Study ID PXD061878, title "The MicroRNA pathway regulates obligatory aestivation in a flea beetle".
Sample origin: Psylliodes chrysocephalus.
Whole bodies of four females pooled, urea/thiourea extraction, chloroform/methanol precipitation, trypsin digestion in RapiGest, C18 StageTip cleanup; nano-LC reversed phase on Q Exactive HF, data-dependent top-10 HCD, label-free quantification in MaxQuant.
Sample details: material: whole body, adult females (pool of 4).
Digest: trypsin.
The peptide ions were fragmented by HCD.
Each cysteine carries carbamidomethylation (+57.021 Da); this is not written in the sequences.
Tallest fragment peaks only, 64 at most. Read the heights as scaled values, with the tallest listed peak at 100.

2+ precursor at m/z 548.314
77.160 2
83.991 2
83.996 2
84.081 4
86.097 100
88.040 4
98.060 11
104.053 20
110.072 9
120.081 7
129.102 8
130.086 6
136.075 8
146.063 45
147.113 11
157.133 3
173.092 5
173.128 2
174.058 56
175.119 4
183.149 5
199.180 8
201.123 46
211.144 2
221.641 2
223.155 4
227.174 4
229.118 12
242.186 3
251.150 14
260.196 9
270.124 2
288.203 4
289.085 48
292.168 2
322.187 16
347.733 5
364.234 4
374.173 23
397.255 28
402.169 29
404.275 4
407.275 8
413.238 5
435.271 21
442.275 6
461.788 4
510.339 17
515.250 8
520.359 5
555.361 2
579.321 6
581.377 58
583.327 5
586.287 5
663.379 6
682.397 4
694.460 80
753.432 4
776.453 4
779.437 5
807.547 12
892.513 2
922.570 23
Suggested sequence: (+42.01)-MDIIALHLK
Conf.: 99%
Formula: C50H86N12O13S
Theoretical neutral mass: 1094.6158 Da
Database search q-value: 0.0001
Observed mass: 1094.613 Da
Peak annotations: 84.081 [immonium K-NH3] | 86.097 [immonium L/I] | 88.040 [immonium D] | 104.053 [immonium M] | 110.072 [immonium H] | 129.102 [y1-H2O] | 130.086 [y1-NH3] | 146.063 [a1] | 147.113 [y1] | 174.058 [b1] | 199.180 [II-CO internal] | 201.123 [DI-CO internal] | 223.155 [LH-CO internal] | 227.174 [II internal] | 229.118 [DI internal] | 242.186 [y2-H2O] | 251.150 [LH internal] | 260.196 [y2] | 289.085 [b2] | 322.187 [ALH internal] | 347.733 [y6(2+)] | 364.234 [LHL internal] | 374.173 [a3] | 397.255 [y3] | 402.169 [b3] | 404.275 [y7(2+)] | 413.238 [DIIA internal] | 435.271 [IALH internal] | 461.788 [y8(2+)] | 510.339 [y4] | 515.250 [b4] | 581.377 [y5] | 586.287 [b5] | 694.460 [y6] | 807.547 [y7] | 922.570 [y8]